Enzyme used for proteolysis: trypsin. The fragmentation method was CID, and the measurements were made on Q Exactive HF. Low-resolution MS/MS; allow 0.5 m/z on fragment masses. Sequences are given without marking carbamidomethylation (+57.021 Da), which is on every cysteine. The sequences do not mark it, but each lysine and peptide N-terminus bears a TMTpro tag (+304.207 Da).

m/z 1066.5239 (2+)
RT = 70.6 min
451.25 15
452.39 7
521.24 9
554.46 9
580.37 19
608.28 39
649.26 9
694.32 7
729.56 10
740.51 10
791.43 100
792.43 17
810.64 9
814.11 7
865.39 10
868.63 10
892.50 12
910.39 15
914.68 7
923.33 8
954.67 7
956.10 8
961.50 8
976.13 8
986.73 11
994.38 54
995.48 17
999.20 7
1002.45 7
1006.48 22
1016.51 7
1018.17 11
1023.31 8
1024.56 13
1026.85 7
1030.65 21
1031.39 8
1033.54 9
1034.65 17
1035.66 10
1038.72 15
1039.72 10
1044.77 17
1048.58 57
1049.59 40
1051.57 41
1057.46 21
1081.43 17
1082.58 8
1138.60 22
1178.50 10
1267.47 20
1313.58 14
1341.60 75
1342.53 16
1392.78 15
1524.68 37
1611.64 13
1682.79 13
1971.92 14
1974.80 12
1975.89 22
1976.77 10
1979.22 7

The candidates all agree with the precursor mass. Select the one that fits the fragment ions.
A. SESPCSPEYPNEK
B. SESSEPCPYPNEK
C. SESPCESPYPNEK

C (SESPCESPYPNEK). Compare the matched b and y ions: 14 for A, 13 for B and 17 for C.

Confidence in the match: very high
Ion assignments: 451.25 is y1; 521.24 is b2; 580.37 is y2; 608.28 is b3; 694.32 is y3; 791.43 is y4; 792.43 is y4+i; 865.39 is b5; 954.67 is y5; 994.38 is b6; 995.48 is b6+i; 1033.54 is y6-H2O; 1051.57 is y6; 1057.46 is precursor-H2O^2; 1081.43 is b7; 1082.58 is b7+i; 1138.60 is y7; 1178.50 is b8; 1267.47 is y8; 1313.58 is a9; 1341.60 is b9; 1342.53 is b9+i; 1524.68 is y10; 1611.64 is y11